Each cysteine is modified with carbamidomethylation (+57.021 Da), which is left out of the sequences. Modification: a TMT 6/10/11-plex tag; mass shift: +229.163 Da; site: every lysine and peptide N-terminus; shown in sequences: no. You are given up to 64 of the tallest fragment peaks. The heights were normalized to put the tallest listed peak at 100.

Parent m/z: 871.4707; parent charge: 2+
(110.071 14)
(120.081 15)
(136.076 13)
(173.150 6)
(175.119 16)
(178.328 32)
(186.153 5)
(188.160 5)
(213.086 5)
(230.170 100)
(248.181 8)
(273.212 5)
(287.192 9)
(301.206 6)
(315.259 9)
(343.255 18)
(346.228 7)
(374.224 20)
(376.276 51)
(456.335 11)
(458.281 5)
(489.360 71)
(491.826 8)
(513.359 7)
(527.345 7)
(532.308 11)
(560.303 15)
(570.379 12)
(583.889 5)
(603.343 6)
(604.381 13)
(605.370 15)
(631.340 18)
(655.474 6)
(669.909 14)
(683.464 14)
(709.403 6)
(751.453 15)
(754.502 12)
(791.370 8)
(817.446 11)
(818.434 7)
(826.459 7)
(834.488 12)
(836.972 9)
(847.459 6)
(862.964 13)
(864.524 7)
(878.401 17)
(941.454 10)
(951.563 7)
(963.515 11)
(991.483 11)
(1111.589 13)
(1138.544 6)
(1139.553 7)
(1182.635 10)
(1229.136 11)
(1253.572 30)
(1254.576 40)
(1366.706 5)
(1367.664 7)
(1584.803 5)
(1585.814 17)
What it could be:
1. GSWACSIFDLK - confident
Formula: C74[13C]8H126N16[15N]2O21S
Calculated mass: 1740.9275 Da
Share of listed intensity explained: 58%
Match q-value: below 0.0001
Source protein: Dedicator of cytokinesis protein 7 (DOCK7, Q96N67)
Position in protein: 189-199
Species: Homo sapiens
Stretches of unproven order: none
Peak identities: y1 (376.276) | y2 (489.360) | y3 (604.381) | y4 (751.453) | y5 (864.524) | y6 (951.563) | y7 (1111.589) | y8 (1182.635) | b1 (287.192) | b2 (374.224) | b3 (560.303) | b4 (631.340) | b5 (791.370) | b6 (878.401) | b7 (991.483) | b8 (1138.544) | b9 (1253.572) | a2 (346.228) | a3 (532.308) | a4 (603.343) | p-NH3++ (862.964) | F immonium (120.081) | cleaved tag (230.170) | b8 13C (1139.553) | b9 13C (1254.576)

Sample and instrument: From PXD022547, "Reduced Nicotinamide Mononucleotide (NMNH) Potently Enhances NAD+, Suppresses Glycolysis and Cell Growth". The biological material was derived from Homo sapiens. The sample: material: cultured cells. Cleavage enzyme: trypsin. Instrument used: Orbitrap Fusion Lumos. Fragmentation used: HCD.